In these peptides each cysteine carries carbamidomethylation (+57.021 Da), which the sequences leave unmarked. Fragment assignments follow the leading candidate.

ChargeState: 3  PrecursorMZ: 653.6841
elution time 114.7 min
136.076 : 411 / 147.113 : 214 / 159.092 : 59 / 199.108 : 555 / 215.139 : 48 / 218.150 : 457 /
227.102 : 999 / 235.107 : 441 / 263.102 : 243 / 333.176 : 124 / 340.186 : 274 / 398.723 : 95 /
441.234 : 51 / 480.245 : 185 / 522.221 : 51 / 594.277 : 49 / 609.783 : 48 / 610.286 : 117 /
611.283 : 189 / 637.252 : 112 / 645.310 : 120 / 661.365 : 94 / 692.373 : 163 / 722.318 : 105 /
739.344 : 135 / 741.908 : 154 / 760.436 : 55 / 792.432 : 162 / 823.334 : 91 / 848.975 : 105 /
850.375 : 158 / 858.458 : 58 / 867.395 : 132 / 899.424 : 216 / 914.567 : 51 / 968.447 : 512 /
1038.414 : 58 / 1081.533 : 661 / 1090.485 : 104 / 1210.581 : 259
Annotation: 218.150 y2 | 235.107 a2 | 263.102 b2 | 147.113 y1 | 692.373 y15^2+ | 792.432 y17^2+ | 741.908 y16^2+ | 848.975 y18^2+ | 914.567 y10
Likeliest peptide: DFLTVGSMGHASAIALGIAK
Assignment confidence: 0.90
PTMs: none
Calculated monoisotopic mass: 1958.0295 Da
Mass error: +0.5 ppm
Explained intensity: 25%
Bonds covered: 7 of 19
Source protein: 2-hydroxyacyl-CoA lyase 2 (NEMVEDRAFT_v1g168076, A7S9N4)
Position in protein: 299-318
Residues whose order the peaks leave open: D1-F2, G6-H10, A11-I18

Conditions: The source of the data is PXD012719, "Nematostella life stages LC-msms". In terms of species, the sample is from Nematostella vectensis. Cleaved with trypsin. Run on Q Exactive, fragmented with HCD.